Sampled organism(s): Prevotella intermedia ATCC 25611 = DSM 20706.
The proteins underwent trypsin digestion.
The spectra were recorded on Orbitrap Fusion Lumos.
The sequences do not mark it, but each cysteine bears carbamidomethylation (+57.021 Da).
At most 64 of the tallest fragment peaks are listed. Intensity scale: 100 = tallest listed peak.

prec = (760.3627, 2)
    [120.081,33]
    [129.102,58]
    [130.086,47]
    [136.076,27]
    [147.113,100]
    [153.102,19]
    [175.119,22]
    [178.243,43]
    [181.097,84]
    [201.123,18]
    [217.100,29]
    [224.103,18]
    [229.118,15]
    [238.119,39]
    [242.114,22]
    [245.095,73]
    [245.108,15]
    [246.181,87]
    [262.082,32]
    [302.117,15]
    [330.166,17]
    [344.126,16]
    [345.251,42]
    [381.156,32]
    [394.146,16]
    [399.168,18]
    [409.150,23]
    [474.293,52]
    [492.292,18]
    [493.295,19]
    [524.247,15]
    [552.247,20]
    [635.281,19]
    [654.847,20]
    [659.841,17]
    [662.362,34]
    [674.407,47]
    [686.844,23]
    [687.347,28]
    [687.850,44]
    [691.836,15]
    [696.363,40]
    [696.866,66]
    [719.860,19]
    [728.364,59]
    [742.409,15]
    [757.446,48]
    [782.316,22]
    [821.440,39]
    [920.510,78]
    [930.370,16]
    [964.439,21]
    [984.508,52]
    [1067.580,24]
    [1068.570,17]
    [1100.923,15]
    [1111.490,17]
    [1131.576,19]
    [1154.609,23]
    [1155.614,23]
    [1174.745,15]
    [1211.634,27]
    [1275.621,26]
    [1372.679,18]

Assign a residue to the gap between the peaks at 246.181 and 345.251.
The step is 99.070; valine (V) has residue mass 99.068 and matches it.

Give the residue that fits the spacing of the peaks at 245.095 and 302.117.
Difference 57.022, in line with glycine (G) (residue mass 57.021).

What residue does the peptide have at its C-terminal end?
Residue: lysine (K).

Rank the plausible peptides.
M[Oxidation]PGSFYM[Oxidation]TVEVVK (prob. 0.99)

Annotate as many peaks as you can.
147.11: y1 | 246.18: y2 | 345.25: y3 | 474.29: y4 | 674.41: y6 | 821.44: y7 | 984.51: y8 | 1131.58: y9 | 1275.62: y11 | 1372.68: y12 | 686.84: y12^2 | 245.10: b2 | 302.12: b3 | 129.10: y1-H2O | 130.09: y1-NH3 | 757.45: y7-CH4SO | 920.51: y8-CH4SO | 1067.58: y9-CH4SO | 1154.61: y10-CH4SO | 1211.63: y11-CH4SO | 654.85: y12-CH4SO^2 | 181.10: b2-CH4SO | 238.12: b3-CH4SO | 635.28: b6-CH4SO | 782.32: b7-CH4SO | 217.10: a2 | 728.36: prec-CH4SO^2 | 224.10: int PGS-H2O | 242.11: int PGS | 330.17: int TVE | 552.25: int PGSFY | 120.08: immonium F | 136.08: immonium Y | 687.35: y12^2 M+1 | 687.85: y12^2 M+2 | 1155.61: y10-CH4SO M+1

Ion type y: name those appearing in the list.
y1, y2, y3, y4, y6, y7, y8, y9, y11 and y12.

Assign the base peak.
mz=147.113; ion=y1; description=the last residue (K), charge 1+